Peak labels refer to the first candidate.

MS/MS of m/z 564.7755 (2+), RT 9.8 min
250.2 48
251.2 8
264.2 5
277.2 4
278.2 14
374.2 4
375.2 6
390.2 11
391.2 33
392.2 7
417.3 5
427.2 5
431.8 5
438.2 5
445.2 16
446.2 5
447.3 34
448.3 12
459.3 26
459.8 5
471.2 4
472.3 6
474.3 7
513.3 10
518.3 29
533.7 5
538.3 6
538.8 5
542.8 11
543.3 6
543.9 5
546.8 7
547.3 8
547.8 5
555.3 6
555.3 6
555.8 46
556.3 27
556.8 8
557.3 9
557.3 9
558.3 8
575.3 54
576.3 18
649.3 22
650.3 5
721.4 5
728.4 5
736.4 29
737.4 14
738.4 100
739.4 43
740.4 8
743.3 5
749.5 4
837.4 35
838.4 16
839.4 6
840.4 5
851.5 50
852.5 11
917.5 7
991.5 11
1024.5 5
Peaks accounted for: 390.2 y3, 447.3 y4, 575.3 y5, 738.4 y6, 851.5 y7, 278.2 b2, 391.2 b3, 374.2 b3-NH3, 250.2 a2, 555.8 parent-H2O^2, 392.2 b3 isotope, 448.3 y4 isotope, 576.3 y5 isotope, 852.5 y7 isotope
Interpretation: NYLYQGSQR [99%]
Chemical formula: C49H73N15O16 | Precursor error: +0.4 ppm | Bonds covered: 5 of 8 | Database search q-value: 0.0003 | Protein match: Peptidyl-prolyl cis-trans isomerase CYP8 (CPR8, P53728) | Location: 250-258 | Species: Saccharomyces cerevisiae | Precursor neutral mass: 1127.536 Da | Residues whose order the peaks leave open: N1-Y2, S7-R9

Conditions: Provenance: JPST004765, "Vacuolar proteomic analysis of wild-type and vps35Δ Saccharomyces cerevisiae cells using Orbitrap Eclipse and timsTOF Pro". Sampled organism(s): Saccharomyces cerevisiae. Experimental condition: strain: BY4741; material: isolated vacuoles; genotype: vps35 deletion; time: stationary phase. Peptides were produced with trypsin as the protease. Expect fragment mass errors of up to 0.5 m/z.